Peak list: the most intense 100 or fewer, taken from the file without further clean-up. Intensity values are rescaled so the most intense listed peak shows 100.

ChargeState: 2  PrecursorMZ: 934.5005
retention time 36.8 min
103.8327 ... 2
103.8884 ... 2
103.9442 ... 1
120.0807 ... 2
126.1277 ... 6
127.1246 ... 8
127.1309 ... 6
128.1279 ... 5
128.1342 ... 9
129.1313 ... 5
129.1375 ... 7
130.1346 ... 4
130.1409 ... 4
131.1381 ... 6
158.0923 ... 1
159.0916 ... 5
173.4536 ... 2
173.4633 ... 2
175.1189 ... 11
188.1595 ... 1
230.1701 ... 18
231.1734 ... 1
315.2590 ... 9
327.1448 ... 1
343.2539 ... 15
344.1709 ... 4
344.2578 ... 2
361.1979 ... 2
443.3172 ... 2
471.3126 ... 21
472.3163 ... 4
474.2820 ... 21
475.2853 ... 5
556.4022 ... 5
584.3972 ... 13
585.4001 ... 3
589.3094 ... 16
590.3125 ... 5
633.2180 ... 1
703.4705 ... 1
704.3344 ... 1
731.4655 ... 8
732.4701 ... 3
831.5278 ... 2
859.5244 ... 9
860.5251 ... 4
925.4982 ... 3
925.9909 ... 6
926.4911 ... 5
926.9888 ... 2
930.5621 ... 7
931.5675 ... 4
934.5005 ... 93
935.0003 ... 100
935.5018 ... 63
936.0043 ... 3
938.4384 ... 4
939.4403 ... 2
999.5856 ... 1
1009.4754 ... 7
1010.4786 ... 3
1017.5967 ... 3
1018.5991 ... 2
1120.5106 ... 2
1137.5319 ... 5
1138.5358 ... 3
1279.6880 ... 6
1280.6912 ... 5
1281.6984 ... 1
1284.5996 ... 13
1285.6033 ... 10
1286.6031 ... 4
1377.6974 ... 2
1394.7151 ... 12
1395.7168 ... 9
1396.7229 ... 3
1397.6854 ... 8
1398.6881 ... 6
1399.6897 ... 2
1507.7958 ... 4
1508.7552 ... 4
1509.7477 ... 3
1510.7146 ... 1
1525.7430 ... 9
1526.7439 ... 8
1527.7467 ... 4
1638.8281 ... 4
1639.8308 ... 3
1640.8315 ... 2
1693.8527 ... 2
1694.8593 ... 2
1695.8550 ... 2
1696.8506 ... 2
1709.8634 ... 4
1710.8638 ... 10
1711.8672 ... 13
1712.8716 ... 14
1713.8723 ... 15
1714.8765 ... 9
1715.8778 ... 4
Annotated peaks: 175.1189 y1 | 361.1979 y2 | 474.2820 y3 | 589.3094 y4 | 704.3344 y5 | 938.4384 y7 | 1009.4754 y8 | 1137.5319 y9 | 1284.5996 y10 | 1397.6854 y11 | 1525.7430 y12 | 343.2539 b1 | 471.3126 b2 | 584.3972 b3 | 731.4655 b4 | 859.5244 b5 | 930.5621 b6 | 1017.5967 b7 | 1279.6880 b9 | 1394.7151 b10 | 1507.7958 b11 | 158.0923 y1-NH3 | 344.1709 y2-NH3 | 1120.5106 y9-NH3 | 999.5856 b7-H2O | 1377.6974 b10-NH3 | 315.2590 a1 | 443.3172 a2 | 556.4022 a3 | 703.4705 a4 | 831.5278 a5 | 925.4982 precursor-H2O++ | 925.9909 precursor-NH3++ | 934.5005 precursor++ | 120.0807 immonium F | 159.0916 immonium W | 230.1701 intact tag | 126.1277 tag reporter | 127.1246 tag reporter | 127.1309 tag reporter | 128.1279 tag reporter | 128.1342 tag reporter | 129.1313 tag reporter | 129.1375 tag reporter | 130.1346 tag reporter | 130.1409 tag reporter | 131.1381 tag reporter | 231.1734 intact tag iso1 | 344.2578 b1 iso1 | 472.3163 b2 iso1 | 475.2853 y3 iso1 | 585.4001 b3 iso1 | 590.3125 y4 iso1 | 732.4701 b4 iso1 | 860.5251 b5 iso1 | 926.4911 precursor-NH3++ iso1 | 926.9888 precursor-NH3++ iso2 | 931.5675 b6 iso1 | 935.0003 precursor++ iso1 | 935.5018 precursor++ iso2 | 936.0043 precursor++ iso3 | 939.4403 y7 iso1 | 1010.4786 y8 iso1 | 1018.5991 b7 iso1 | 1138.5358 y9 iso1 | 1280.6912 b9 iso1 | 1281.6984 b9 iso2 | 1285.6033 y10 iso1 | 1286.6031 y10 iso2 | 1395.7168 b10 iso1 | 1396.7229 b10 iso2 | 1398.6881 y11 iso1 | 1399.6897 y11 iso2 | 1526.7439 y12 iso1 | 1527.7467 y12 iso2
Rank 1: [TMT6plex]-LQIFQASFDDLWR
ID confidence: near certain, 99%
Lower-ranked matches: none in contention
Molecular formula: C85[13C]4H131N20[15N]O23
Calculated monoisotopic mass: 1866.9831 Da
Error: +1.8 ppm
Backbone bonds with an ion: 12 of 12
Protein match: Dynein axonemal heavy chain 8 (DNAH8, Q96JB1)
Observed mass: 1866.986 Da

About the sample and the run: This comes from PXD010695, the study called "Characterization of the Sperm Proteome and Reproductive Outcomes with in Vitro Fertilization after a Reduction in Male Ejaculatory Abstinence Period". Biological source: Homo sapiens. Sample conditions: material: sperm from semen; clinical group: normal. Protein digestion was performed with trypsin. Tandem mass spectra were obtained on Orbitrap Fusion by means of HCD fragmentation.